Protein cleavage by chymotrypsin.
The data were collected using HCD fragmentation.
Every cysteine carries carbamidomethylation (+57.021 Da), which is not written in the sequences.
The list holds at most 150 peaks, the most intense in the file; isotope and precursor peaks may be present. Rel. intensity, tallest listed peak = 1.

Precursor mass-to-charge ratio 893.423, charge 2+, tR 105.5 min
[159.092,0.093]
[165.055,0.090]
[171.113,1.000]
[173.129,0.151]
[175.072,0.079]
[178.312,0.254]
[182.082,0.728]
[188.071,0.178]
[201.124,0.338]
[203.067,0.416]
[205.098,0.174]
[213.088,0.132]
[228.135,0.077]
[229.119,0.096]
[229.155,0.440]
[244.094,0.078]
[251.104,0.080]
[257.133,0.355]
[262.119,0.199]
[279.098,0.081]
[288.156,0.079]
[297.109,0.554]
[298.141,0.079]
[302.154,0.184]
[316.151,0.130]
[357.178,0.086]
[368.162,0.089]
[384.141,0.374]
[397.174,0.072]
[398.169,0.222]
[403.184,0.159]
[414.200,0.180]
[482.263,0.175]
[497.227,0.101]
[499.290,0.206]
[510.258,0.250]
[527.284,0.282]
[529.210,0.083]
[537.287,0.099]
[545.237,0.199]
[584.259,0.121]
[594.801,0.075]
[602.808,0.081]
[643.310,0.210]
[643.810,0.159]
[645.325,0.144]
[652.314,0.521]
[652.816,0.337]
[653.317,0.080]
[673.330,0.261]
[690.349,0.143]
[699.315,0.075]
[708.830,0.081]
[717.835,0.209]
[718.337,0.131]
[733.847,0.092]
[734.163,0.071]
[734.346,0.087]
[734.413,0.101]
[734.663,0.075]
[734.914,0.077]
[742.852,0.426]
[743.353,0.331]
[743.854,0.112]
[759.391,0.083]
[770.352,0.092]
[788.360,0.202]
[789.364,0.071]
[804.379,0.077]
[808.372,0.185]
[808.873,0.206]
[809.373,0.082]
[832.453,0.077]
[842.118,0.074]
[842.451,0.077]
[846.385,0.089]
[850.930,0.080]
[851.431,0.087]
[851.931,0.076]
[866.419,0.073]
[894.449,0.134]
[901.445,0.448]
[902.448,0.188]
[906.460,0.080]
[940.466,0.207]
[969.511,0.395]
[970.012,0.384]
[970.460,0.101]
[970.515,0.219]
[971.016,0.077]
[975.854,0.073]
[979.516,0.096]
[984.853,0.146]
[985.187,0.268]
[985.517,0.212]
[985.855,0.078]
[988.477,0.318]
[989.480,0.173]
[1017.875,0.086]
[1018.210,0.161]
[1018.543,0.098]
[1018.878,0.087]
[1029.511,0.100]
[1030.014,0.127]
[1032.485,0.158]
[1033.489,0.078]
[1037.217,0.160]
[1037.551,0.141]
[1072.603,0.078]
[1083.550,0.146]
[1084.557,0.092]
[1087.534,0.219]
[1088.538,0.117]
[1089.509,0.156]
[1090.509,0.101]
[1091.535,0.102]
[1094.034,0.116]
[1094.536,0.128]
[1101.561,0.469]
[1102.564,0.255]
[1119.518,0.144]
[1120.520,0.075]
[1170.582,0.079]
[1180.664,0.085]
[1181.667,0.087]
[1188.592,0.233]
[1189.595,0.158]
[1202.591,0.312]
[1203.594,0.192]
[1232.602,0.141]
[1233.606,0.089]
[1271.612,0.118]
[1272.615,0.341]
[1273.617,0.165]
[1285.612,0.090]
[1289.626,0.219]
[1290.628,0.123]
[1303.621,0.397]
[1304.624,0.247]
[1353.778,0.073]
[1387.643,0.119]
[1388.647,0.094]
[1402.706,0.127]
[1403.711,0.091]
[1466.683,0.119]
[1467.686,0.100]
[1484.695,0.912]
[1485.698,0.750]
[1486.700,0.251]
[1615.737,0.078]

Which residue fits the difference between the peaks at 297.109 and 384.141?
The spacing comes out at 87.032. That corresponds to serine (S), residue mass 87.032.

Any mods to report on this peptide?
No, nothing to report.

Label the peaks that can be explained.
171.113,b2
182.082,y1
279.098,y2-H2O
288.156,internal SLS
297.109,y2
298.141,internal DIS-H2O
302.154,b3
316.151,internal DIS
384.141,y3
398.169,internal PDGQ
403.184,internal SLSD
497.227,y4
545.237,internal PDGQF
584.259,y5
673.330,internal PDGQFK
699.315,b7
733.847,y13-H2O(2+)
734.346,y13-H2O(2+) 13C
742.852,y13(2+)
743.353,y13(2+) 13C
743.854,y13(2+) 13C2
808.372,y14(2+)
808.873,y14(2+) 13C
809.373,y14(2+) 13C2
846.385,b8
940.466,y8
1087.534,y9
1088.538,y9 13C
1089.509,b10
1090.509,b10 13C
1202.591,b11
1203.594,b11 13C
1271.612,b12-H2O
1272.615,y11
1273.617,y11 13C
1289.626,b12
1290.628,b12 13C
1387.643,y12
1388.647,y12 13C
1402.706,b13
1403.711,b13 13C
1466.683,y13-H2O
1467.686,y13-H2O 13C
1484.695,y13
1485.698,y13 13C
1486.700,y13 13C2
1615.737,y14

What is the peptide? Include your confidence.
AVMPDGQFKDISLSDY
Reliability: 99%

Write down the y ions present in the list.
y1, y2, y3, y4, y5, y8, y9, y11, y12, y13 and y14.

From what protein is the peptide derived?
Peroxiredoxin-1 (PRDX1, Q06830), residues 19 to 34.